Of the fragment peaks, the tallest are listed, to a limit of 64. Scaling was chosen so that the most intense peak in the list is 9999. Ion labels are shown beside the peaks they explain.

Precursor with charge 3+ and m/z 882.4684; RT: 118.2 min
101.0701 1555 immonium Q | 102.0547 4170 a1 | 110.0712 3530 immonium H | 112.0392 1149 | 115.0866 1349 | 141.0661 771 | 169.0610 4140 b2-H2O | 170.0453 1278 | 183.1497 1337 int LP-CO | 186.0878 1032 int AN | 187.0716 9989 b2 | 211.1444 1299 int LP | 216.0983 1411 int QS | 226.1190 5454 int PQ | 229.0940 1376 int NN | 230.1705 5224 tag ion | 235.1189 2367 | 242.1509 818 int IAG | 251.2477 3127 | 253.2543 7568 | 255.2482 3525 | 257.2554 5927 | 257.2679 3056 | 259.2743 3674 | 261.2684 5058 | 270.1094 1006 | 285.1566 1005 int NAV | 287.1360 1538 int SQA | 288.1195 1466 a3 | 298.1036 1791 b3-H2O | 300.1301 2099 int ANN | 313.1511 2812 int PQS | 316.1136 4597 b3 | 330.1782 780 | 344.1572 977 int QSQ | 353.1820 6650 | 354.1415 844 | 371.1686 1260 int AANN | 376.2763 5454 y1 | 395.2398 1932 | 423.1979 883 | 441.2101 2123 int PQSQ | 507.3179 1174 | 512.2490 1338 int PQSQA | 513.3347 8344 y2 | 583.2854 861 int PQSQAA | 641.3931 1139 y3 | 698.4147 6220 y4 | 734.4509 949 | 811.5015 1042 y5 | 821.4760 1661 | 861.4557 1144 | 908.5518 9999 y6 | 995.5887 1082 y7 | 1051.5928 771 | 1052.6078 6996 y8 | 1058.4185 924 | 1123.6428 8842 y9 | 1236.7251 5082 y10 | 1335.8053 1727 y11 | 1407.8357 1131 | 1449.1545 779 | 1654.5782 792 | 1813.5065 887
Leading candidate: [Acetyl]-SGELPQSQAANNAVIAGSPLGQHK[TMT6plex] (high, 99%)
Chemical formula: C110[13C]4H186N33[15N]O38 | Share of listed intensity explained: 66% | Backbone bonds with an ion: 13 of 23 | Protein: CSD domain-containing protein (MGAL_10B093451, A0A8B6EPF3) | Residues the ladder does not order: S1-G2, L4-A13

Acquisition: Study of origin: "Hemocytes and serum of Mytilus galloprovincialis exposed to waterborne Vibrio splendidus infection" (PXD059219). In terms of species, the sample is from Mytilus galloprovincialis. Conditions of this sample: run type: fraction series; material: hemocytes; tmt mix: 5 control and 5 Vibrio splendidus infected pools; fraction: high pH fraction 4. Digestion was done with trypsin. MS used: LTQ Orbitrap Elite.